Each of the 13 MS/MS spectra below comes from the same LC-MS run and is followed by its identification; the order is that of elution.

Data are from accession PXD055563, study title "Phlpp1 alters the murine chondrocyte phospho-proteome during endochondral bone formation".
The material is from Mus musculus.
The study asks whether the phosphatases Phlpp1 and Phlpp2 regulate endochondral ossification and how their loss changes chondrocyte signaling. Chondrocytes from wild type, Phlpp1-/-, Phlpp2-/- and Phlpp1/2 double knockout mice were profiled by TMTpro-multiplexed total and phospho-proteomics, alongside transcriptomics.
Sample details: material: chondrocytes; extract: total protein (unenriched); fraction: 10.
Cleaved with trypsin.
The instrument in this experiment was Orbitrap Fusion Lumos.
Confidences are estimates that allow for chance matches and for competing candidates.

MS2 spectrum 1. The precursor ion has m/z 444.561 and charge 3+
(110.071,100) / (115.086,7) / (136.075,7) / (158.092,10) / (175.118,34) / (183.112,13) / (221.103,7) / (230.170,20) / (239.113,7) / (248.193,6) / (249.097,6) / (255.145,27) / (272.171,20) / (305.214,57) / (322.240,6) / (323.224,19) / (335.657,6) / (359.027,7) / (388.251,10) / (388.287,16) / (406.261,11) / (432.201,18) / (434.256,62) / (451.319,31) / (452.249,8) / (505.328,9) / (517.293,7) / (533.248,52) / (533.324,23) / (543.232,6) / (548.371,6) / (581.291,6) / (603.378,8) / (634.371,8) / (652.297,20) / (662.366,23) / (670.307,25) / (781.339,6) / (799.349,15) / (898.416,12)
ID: [TMTpro]-EVEHTC[Carbamidomethyl]PR, 99%
Fragment ions: 175.12 = y1, 272.17 = y2, 432.20 = y3, 533.25 = y4, 670.31 = y5, 335.66 = y5(2+), 799.35 = y6, 898.42 = y7, 434.26 = b1, 533.32 = b2, 662.37 = b3, 158.09 = y1-NH3, 255.15 = y2-NH3, 652.30 = y5-H2O, 781.34 = y6-H2O, 406.26 = a1, 505.33 = a2, 634.37 = a3, 221.10 = int(HT-H2O), 239.11 = int(HT), 110.07 = Imm-H, 305.21 = whole tag

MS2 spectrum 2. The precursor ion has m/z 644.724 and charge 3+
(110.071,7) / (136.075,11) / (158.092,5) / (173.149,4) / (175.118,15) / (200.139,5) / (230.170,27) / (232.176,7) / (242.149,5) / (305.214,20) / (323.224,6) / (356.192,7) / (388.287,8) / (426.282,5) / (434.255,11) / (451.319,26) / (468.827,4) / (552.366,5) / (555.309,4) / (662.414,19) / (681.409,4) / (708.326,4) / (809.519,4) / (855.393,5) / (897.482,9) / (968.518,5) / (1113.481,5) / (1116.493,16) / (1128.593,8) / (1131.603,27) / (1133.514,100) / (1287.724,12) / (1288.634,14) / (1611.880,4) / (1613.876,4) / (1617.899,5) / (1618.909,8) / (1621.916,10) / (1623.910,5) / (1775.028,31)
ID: [TMTpro]-K[TMTpro]NLASEETK[TMTpro], 90%
Fragment ions: 451.32 = y1, 552.37 = y2, 681.41 = y3, 897.48 = y5, 968.52 = y6, 426.28 = b2(2+), 305.21 = whole tag

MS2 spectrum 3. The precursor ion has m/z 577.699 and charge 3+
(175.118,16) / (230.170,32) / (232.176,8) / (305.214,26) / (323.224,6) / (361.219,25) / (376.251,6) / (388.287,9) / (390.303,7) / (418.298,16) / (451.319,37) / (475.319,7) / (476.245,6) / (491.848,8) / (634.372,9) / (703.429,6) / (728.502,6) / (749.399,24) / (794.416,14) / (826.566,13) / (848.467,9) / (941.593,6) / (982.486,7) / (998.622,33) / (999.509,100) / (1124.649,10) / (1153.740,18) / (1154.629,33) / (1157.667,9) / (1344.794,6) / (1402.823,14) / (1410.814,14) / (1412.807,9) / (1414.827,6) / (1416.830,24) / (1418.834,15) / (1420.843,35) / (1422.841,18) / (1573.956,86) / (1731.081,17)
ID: [TMTpro]-LTDDVK[TMTpro]K[TMTpro], 90%
Fragment ions: 451.32 = y1, 491.85 = y3(2+), 418.30 = b1, 634.37 = b3, 749.40 = b4, 848.47 = b5, 390.30 = a1, 1731.08 = precursor, 305.21 = whole tag

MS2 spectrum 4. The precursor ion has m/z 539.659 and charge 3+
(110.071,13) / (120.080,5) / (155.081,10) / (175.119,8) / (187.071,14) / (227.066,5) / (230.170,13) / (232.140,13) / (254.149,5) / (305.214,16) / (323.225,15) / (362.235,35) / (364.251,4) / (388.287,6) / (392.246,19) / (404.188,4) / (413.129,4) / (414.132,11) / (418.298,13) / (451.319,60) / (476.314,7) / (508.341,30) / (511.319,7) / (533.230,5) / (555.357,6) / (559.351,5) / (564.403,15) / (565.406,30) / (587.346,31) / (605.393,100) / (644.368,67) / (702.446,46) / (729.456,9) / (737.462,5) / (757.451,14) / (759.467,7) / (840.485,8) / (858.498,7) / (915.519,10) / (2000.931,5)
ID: [TMTpro]-GPQGLTGPPGK[TMTpro], 99%
Fragment ions: 451.32 = y1, 508.34 = y2, 605.39 = y3, 702.45 = y4, 759.47 = y5, 362.24 = b1, 587.35 = b3, 644.37 = b4, 757.45 = b5, 858.50 = b6, 915.52 = b7, 840.49 = b6-H2O, 559.35 = a3, 729.46 = a5, 155.08 = int(GP), 305.21 = whole tag

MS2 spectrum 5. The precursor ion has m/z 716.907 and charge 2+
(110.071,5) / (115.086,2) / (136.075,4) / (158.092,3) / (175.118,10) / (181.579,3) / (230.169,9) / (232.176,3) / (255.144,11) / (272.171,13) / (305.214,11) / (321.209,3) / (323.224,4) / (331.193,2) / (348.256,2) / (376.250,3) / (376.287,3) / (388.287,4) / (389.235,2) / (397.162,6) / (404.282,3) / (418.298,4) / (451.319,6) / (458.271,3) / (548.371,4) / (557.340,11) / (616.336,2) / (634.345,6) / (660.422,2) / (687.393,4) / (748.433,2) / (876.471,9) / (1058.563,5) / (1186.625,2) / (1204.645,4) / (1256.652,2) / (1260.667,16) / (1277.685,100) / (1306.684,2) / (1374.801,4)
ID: [TMTpro]-AGGGSIEVSVPR, 99%
Fragment ions: 175.12 = y1, 272.17 = y2, 458.27 = y4, 557.34 = y5, 376.25 = b1, 634.35 = b5, 876.47 = b7, 158.09 = y1-NH3, 255.14 = y2-NH3, 616.34 = b5-H2O, 348.26 = a1, 305.21 = whole tag

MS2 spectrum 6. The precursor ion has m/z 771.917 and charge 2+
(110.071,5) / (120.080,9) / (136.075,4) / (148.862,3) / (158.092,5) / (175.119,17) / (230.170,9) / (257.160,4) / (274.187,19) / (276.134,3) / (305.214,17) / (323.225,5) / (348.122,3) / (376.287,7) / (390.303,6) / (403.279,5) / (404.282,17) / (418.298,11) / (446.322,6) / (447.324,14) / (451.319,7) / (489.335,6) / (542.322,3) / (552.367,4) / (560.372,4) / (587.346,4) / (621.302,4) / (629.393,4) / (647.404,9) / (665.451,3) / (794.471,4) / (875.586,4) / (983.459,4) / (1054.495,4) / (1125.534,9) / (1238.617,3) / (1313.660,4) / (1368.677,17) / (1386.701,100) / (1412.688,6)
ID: [TMTpro]-LAASFQSMEVR, 99%
Fragment ions: 175.12 = y1, 274.19 = y2, 621.30 = y5, 983.46 = y8, 1054.50 = y9, 1125.53 = y10, 418.30 = b1, 489.34 = b2, 560.37 = b3, 647.40 = b4, 794.47 = b5, 158.09 = y1-NH3, 257.16 = y2-NH3, 629.39 = b4-H2O, 390.30 = a1, 348.12 = int(SME), 120.08 = Imm-F, 305.21 = whole tag

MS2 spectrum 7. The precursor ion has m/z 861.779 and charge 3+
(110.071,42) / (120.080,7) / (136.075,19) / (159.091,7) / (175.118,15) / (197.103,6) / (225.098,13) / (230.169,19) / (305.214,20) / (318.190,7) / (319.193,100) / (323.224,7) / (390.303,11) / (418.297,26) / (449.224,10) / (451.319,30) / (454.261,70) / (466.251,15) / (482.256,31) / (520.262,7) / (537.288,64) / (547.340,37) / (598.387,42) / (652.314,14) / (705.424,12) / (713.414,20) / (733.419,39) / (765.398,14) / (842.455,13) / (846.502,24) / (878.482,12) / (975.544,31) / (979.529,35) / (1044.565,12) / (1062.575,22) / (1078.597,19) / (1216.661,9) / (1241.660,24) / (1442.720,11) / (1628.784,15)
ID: [TMTpro]-IEWLESHQDADIEDFK[TMTpro], 99%
Fragment ions: 451.32 = y1, 598.39 = y2, 713.41 = y3, 842.46 = y4, 418.30 = b1, 547.34 = b2, 733.42 = b3, 846.50 = b4, 975.54 = b5, 1062.58 = b6, 1442.72 = b9, 1628.78 = b11, 1044.57 = b6-H2O, 390.30 = a1, 705.42 = a3, 197.10 = int(SH-CO), 225.10 = int(SH), 110.07 = Imm-H, 120.08 = Imm-F, 159.09 = Imm-W, 305.21 = whole tag

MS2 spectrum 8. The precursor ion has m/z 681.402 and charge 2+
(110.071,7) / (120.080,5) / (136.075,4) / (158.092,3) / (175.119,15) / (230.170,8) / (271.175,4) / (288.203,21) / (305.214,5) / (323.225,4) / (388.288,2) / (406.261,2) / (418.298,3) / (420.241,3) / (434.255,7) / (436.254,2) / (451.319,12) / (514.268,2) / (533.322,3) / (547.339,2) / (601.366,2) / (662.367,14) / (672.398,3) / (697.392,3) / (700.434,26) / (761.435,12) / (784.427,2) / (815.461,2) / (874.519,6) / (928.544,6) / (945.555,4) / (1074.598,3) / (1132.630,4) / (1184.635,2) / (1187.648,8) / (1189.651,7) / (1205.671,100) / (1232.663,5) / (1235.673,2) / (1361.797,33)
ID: [TMTpro]-ELDVLAELR, 99%
Fragment ions: 175.12 = y1, 288.20 = y2, 601.37 = y5, 700.43 = y6, 815.46 = y7, 928.54 = y8, 434.26 = b1, 547.34 = b2, 662.37 = b3, 761.44 = b4, 874.52 = b5, 945.56 = b6, 1074.60 = b7, 158.09 = y1-NH3, 271.18 = y2-NH3, 406.26 = a1, 672.40 = precursor-H2O(2+), 1361.80 = precursor, 305.21 = whole tag

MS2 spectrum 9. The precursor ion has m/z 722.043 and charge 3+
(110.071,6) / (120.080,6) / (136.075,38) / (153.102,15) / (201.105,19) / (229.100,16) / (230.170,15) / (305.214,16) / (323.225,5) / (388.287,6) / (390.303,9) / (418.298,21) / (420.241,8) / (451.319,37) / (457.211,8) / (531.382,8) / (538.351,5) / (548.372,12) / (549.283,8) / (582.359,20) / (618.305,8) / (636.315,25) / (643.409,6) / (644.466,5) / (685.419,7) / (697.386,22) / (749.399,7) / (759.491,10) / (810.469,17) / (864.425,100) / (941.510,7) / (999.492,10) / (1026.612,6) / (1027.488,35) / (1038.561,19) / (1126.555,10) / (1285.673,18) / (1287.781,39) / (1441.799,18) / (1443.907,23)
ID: [TMTpro]-DESIDYVPMLDMK[TMTpro], 99%
Fragment ions: 451.32 = y1, 582.36 = y2, 697.39 = y3, 810.47 = y4, 941.51 = y5, 1038.56 = y6, 420.24 = b1, 549.28 = b2, 636.32 = b3, 749.40 = b4, 864.43 = b5, 1027.49 = b6, 1126.56 = b7, 618.31 = b3-H2O, 999.49 = a6, 201.11 = int(PM-CO), 229.10 = int(PM), 457.21 = int(PMLD), 136.08 = Imm-Y, 305.21 = whole tag

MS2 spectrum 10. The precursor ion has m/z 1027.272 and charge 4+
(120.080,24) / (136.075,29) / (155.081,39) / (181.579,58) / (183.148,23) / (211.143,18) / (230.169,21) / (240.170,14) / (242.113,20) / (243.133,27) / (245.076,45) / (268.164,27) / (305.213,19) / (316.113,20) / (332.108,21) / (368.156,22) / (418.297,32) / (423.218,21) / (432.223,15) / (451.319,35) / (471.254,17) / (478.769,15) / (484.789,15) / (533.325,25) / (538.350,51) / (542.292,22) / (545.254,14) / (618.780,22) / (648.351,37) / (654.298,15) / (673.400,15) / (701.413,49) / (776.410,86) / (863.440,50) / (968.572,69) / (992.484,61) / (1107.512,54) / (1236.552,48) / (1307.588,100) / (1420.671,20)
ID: [TMTpro]-LDDQSEDEALELEGPLIMPGSGSIYSSPGLYSK[TMTpro], 90%
Fragment ions: 451.32 = y1, 538.35 = y2, 701.41 = y3, 968.57 = y6, 484.79 = y6(2+), 418.30 = b1, 533.33 = b2, 648.35 = b3, 776.41 = b4, 863.44 = b5, 992.48 = b6, 1107.51 = b7, 1236.55 = b8, 1307.59 = b9, 1420.67 = b10, 155.08 = int(GP), 183.15 = int(PL-CO), 211.14 = int(PL), 242.11 = int(PGS), 243.13 = int(LE), 245.08 = int(ED), 268.16 = int(GPL), 316.11 = int(DEA), 332.11 = int(SED), 136.08 = Imm-Y, 305.21 = whole tag

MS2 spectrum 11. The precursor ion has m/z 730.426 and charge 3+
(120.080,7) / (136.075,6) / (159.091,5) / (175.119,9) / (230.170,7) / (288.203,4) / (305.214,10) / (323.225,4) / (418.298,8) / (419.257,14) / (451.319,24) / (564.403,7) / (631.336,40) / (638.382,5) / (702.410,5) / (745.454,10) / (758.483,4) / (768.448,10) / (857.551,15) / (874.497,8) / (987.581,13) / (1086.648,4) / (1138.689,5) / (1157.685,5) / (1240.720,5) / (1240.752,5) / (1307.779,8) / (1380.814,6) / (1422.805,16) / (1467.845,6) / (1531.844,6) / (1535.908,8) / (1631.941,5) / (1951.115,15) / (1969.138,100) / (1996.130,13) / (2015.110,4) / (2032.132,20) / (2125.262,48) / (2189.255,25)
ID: [TMTpro]-ERPVVM[Oxidation]AVLESLTGVLR, 90%
Fragment ions: 175.12 = y1, 288.20 = y2, 745.45 = y7, 874.50 = y8, 987.58 = y9, 1086.65 = y10, 1157.69 = y11, 1531.84 = b11, 1240.72 = y12-CH4SO, 1535.91 = y15-CH4SO, 1138.69 = b8-CH4SO, 1380.81 = b10-CH4SO, 1467.85 = b11-CH4SO, 2189.26 = precursor, 305.21 = whole tag

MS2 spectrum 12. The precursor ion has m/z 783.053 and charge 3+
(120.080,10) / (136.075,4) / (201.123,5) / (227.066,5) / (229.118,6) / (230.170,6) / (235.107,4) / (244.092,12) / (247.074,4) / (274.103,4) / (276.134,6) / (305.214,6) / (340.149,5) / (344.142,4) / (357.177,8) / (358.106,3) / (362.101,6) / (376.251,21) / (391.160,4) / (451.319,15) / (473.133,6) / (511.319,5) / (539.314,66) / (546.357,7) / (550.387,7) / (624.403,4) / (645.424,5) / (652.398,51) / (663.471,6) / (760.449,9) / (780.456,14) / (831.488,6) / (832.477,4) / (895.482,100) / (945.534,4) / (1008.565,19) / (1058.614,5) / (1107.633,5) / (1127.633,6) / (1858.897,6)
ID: [TMTpro]-AYLQDLVEDMDFQATGNI, 90%
Fragment ions: 376.25 = b1, 539.31 = b2, 652.40 = b3, 780.46 = b4, 895.48 = b5, 1008.57 = b6, 1107.63 = b7, 229.12 = y2-NH3, 511.32 = a2, 624.40 = a3, 244.09 = int(QD), 247.07 = int(DM), 276.13 = int(FQ), 344.14 = int(VED), 357.18 = int(LQD), 362.10 = int(DMD), 391.16 = int(DFQ), 120.08 = Imm-F, 136.08 = Imm-Y, 305.21 = whole tag

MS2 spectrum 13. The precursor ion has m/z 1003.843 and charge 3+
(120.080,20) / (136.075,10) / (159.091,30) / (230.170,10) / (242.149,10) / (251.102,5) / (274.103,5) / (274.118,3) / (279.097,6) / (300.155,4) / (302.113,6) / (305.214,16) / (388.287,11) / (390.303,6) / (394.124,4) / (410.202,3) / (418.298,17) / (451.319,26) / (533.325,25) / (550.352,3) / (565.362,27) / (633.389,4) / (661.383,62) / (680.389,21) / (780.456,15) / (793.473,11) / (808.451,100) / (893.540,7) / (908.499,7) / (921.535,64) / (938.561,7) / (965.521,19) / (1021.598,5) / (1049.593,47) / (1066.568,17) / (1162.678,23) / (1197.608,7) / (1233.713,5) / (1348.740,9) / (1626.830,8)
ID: [TMTpro]-IDQFLQLADYDWMTGDLDNK[TMTpro], 99%
Fragment ions: 451.32 = y1, 565.36 = y2, 680.39 = y3, 793.47 = y4, 908.50 = y5, 965.52 = y6, 1066.57 = y7, 1197.61 = y8, 418.30 = b1, 533.33 = b2, 661.38 = b3, 808.45 = b4, 921.54 = b5, 1049.59 = b6, 1162.68 = b7, 1233.71 = b8, 1348.74 = b9, 1626.83 = b11, 390.30 = a1, 633.39 = a3, 780.46 = a4, 893.54 = a5, 1021.60 = a6, 242.15 = int(LQ), 251.10 = int(DY-CO), 274.10 = int(TGD), 274.12 = int(DW-CO), 279.10 = int(DY), 300.16 = int(LAD), 302.11 = int(DW), 394.12 = int(DYD), 120.08 = Imm-F, 136.08 = Imm-Y, 159.09 = Imm-W, 305.21 = whole tag